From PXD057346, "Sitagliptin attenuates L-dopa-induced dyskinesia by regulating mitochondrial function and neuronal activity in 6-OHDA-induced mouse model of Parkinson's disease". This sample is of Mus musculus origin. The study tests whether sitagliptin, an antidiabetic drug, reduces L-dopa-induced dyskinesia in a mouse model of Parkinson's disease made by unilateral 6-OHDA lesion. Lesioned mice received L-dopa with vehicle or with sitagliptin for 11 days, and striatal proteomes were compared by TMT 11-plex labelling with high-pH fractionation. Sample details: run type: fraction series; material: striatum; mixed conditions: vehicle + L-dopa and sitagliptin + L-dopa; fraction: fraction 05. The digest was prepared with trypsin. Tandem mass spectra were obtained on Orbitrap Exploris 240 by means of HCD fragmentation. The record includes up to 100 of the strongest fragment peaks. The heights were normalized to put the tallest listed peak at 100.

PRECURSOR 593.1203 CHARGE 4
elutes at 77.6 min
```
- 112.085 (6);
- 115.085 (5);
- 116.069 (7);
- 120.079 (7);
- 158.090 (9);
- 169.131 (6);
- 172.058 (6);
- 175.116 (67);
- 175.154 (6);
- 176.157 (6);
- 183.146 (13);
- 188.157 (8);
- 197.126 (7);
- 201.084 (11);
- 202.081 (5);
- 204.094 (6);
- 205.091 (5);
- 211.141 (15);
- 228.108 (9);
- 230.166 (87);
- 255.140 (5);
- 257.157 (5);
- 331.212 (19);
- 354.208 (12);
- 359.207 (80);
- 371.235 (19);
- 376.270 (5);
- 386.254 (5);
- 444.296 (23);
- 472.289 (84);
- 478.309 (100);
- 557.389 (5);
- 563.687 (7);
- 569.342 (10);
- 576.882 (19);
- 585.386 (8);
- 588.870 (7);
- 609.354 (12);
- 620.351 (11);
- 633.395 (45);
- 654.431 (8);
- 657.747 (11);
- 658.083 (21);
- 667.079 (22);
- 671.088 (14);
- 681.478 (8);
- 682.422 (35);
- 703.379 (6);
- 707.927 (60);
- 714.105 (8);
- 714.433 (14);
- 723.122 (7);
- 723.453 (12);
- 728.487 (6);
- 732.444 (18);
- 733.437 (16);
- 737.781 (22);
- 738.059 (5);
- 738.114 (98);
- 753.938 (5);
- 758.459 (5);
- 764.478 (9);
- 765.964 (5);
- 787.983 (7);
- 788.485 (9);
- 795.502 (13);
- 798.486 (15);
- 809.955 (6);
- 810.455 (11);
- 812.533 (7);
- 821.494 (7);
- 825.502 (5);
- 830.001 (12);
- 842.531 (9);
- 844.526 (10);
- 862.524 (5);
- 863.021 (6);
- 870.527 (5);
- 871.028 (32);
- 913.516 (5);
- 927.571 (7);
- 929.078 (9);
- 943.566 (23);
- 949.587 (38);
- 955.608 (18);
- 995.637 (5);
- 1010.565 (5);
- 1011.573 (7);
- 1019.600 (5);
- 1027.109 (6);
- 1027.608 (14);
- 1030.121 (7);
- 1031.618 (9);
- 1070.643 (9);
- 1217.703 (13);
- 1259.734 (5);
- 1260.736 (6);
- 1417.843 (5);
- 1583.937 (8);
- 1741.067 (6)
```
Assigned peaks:
- y6(2+), 478.309
- tag ion, 230.166
- b2, 472.289
- b1, 359.207
- y1, 175.116
- b8(2+), 707.927
- y12(3+), 633.395
- y12(2+), 949.587
- b4, 682.422
- a2, 444.296
- internal PIIK(+229.16)FD, 943.566
- b11(3+), 667.079
- y3, 371.235
- a1, 331.212
- b6(2+), 576.882
- y6, 955.608
- internal IK(+229.16)FD, 733.437
- internal IP, 211.141
- y13(3+), 671.088
- internal IP-CO, 183.146
- b5, 795.502
- y8, 1217.703
- y3-NH3, 354.208
- y8(2+), 609.354
- internal K(+229.16)FD, 620.351
- y10(2+), 844.526
- b3, 569.342
- y9(2+) 13C, 788.485
- y1-NH3, 158.090
- b9(2+), 764.478
- y7, 1070.643
- y5, 842.531
- internal PIIK(+229.16), 681.478
- a4, 654.431
- internal LNK(+229.16), 585.386
- y9(2+), 787.983
- b10(2+), 821.494
- internal PV, 197.126
- F immonium, 120.079
- internal PV-CO, 169.131
- R-NH3 immonium, 112.085
- y4, 728.487
- y5-NH3, 825.502
- y2-NH3, 257.157
Peptide: (+229.16)-EIPIIK(+229.16)FDLNK(+229.16)PVR (very strong)
Modifications: a TMT 6/10/11-plex tag on the N-terminus, a TMT 6/10/11-plex tag on K6 and a TMT 6/10/11-plex tag on K11 | Chemical formula: C103[13C]12H192N23[15N]3O26 | Monoisotopic mass: 2368.4815 Da | Error: -12.4 ppm | Bonds covered: 12 of 13 | Source protein: Rabankyrin-5 (Ankfy1, Q810B6) | Residues: 1141-1154 | Organism: Mus musculus